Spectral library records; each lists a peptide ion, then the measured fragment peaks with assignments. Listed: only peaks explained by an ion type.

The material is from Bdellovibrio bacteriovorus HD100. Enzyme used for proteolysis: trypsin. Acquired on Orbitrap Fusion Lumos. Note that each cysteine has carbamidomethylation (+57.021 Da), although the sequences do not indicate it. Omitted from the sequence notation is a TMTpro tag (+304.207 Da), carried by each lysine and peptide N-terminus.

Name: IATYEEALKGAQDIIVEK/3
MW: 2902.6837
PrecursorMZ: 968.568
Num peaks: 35
305.214 30 tag ion
390.302 19 a1
418.298 74 b1
451.319 52 y1
489.333 24 b2
580.360 70 y2
590.381 21 b3
679.429 87 y3
753.447 10 b4
792.514 58 y4
814.480 100 b9++
842.993 30 b10++
855.024 27 y10++
878.506 51 b11++
882.487 30 b5
905.594 41 y5
911.567 17 y11++
942.541 32 b12++
947.082 16 y12++
962.565 33 parent-H2O+++
1000.049 84 b13++
1011.530 31 b6
1020.624 28 y6
1056.592 63 b14++
1082.567 41 b7
1113.135 41 b15++
1148.681 28 y7
1162.666 16 b16++
1177.648 11 b8-H2O
1195.655 26 b8
1208.174 19 y16++
1219.717 13 y8
1227.186 39 b17++
1243.707 24 y17++
1276.737 53 y9
Estimated probability: 99%

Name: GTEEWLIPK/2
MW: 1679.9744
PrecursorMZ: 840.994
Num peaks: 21
305.214 5 tag ion
362.235 3 b1
451.319 7 y1
463.283 4 b2
548.372 100 y2
564.332 2 a3
592.325 7 b3
661.456 11 y3
693.373 3 a4
721.368 23 b4
774.538 4 y4
831.989 3 parent-H2O++
879.451 9 a5
907.446 31 b5
960.619 3 y5
992.534 6 a6
1002.522 1 b6-H2O
1020.530 53 b6
1105.623 3 a7
1115.606 2 b7-H2O
1133.614 41 b7
Estimated probability: 99%

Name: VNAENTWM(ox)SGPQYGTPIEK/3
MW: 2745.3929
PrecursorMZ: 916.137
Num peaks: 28
226.118 14 PQ internal
283.139 5 GPQ internal
305.215 6 tag ion
376.287 5 a1
395.753 13 y4++
404.284 14 b1
446.204 5 GPQY internal
451.320 37 y1
518.325 9 b2
547.251 6 PQYGT internal
562.353 6 y2-H2O
580.362 41 y2
589.362 10 b3
693.445 12 y3
718.405 23 b4
790.499 100 y4
832.442 23 b5
891.544 10 y5
930.562 10 y6-H2O
933.496 44 b6
948.567 36 y6
1101.559 5 b7-H2O
1111.634 10 y7
1119.576 17 b7
1202.618 7 b8-CH4SO
1266.616 11 b8
1346.666 6 b10-CH4SO
1410.665 13 b10
Estimated probability: 99%

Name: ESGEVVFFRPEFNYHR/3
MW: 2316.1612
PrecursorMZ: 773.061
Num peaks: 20
175.119 98 y1
305.215 13 tag ion
312.177 21 y2
373.169 10 SGEV internal
434.258 16 b1
572.263 13 y4-NH3
678.371 24 b9++
707.351 68 b4
736.354 24 y5
767.388 38 parent-NH3+++
805.912 19 y12++
806.423 63 b5
905.489 37 b6
942.464 22 y15++
942.963 48 y15++ M+1
962.446 100 y7
1072.024 56 b15++
1101.522 18 y8-NH3
1395.670 21 y10-NH3
1396.668 31 y10-NH3 M+1
Estimated probability: 99%